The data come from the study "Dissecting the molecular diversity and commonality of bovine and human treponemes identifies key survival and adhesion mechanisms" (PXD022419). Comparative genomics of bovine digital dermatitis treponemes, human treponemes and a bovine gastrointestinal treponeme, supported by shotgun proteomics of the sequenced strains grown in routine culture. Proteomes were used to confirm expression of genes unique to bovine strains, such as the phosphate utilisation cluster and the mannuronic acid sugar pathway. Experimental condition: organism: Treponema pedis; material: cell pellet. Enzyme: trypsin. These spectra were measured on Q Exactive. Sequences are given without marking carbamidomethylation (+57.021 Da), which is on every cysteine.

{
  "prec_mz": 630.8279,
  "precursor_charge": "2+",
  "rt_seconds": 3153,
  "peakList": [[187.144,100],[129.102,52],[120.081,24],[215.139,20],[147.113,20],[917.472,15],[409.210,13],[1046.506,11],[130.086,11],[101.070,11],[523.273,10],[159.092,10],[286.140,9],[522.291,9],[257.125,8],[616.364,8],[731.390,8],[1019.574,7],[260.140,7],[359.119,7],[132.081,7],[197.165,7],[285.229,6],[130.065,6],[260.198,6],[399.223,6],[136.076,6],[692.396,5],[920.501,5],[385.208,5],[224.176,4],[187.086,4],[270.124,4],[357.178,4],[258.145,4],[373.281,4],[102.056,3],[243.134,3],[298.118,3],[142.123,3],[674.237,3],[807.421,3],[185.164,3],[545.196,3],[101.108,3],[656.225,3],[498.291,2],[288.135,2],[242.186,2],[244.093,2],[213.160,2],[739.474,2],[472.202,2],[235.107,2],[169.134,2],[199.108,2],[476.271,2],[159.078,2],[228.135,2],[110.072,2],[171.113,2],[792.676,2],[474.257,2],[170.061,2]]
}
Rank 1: TLEWDNELLK - 99%
Modified residues: none
Chemical formula: C57H89N13O19
Precursor mass error: +1.2 ppm
Share of listed intensity explained: 57%
Bonds covered: 7 of 9
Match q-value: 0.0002
Protein: Glycerol kinase (glpK, S6A903)
Position in protein: 216-225
Stretches of unproven order: T1-L2, N6-E7
Assignments: [(101.108, "immonium K"), (102.056, "immonium E"), (129.102, "y1-H2O"), (130.086, "y1-NH3"), (147.113, "y1"), (159.092, "immonium W"), (187.144, "a2"), (215.139, "b2"), (243.134, "int LE"), (244.093, "int NE"), (260.198, "y2"), (357.178, "int NEL"), (359.119, "int DNE"), (373.281, "y3"), (472.202, "int DNEL"), (545.196, "int EWDN"), (616.364, "y5"), (731.390, "y6"), (917.472, "y7"), (1046.506, "y8")]
Another precursor seems to contribute: KLVIDGIIFDK/2 at m/z 630.88, with b2 242.186, y3 409.210, y4 522.291, y6 692.396, b7 739.474, y7 807.421, y9 1019.574